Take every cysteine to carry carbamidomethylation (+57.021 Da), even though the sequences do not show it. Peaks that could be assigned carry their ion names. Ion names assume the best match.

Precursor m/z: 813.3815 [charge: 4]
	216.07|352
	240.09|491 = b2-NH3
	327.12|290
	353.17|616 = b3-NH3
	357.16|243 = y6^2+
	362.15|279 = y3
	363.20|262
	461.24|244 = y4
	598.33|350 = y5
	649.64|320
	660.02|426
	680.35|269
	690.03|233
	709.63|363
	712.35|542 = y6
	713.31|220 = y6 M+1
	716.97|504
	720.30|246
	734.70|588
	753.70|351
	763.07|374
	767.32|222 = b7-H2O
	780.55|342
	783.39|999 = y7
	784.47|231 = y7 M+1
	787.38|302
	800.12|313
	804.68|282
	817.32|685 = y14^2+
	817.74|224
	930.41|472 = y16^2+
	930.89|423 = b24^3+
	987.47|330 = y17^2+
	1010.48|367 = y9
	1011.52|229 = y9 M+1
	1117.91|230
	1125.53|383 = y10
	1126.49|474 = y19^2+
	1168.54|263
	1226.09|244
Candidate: QQLENTANTDYNPQHEEIDNLANHVQSK
Confidence in the match: highly likely
Also possible: none
PTMs: none | Molecular formula: C135H208N42O52 | Calculated monoisotopic mass: 3249.4923 Da | Mass error: +1.4 ppm | Matched intensity: 54% | Bond coverage: 11 of 27 | Protein: Uncharacterized protein (Tery_3250, Q10ZG0) | Residues: 240-267 | Species: Trichodesmium erythraeum | Precursor neutral mass: 3249.497 Da | Residues the ladder does not order: Q1-T9, D10-Y11, P13-Q14, H15-I18, N20-L21, Q26-K28

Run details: The sample under study is from Trichodesmium erythraeum IMS101. Peptides were produced with trypsin as the protease. Instrument for these spectra: Orbitrap Fusion. Expect fragment mass errors of up to 0.5 m/z.